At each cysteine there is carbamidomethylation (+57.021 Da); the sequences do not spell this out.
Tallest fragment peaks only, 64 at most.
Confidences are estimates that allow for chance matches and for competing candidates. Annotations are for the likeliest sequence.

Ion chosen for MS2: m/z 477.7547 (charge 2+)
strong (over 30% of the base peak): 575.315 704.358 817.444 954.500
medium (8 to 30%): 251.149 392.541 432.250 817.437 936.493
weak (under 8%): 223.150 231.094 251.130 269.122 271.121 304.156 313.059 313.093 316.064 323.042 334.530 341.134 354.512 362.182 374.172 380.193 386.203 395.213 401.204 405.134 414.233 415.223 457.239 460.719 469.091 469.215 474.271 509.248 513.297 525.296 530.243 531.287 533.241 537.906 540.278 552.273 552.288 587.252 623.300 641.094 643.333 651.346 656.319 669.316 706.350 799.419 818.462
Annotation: 304.156 (y2 +ER), 474.271 (y4 +AV), 575.315 (y5 +T), 704.358 (y6 +E), 817.444 (y7 +I), 251.149 (b2 +HI), 380.193 (b3 +E), 552.273 (b5 +TA), 651.346 (b6 +V), 386.203 (y3-17), 457.239 (y4-17), 799.419 (y7-18), 362.182 (b3-18), 954.500 (precursor), 401.204 (int(ETAV))
Top hit: HIETAVER
Assignment confidence: 99%
Other possibilities: none
PTMs: none
Calculated monoisotopic mass: 953.4930 Da
Share of listed intensity explained: 64%
Measured neutral mass: 953.495 Da
Residues the ladder does not order: E7-R8

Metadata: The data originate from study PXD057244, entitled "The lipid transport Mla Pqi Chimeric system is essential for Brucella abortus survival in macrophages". Origin (species): Brucella abortus. Recorded for this sample: material: cell lysate; extract: Strep-tag affinity pull-down of MpcA (MagStrep XT beads). Digestion enzyme: trypsin. Data were collected on timsTOF Pro.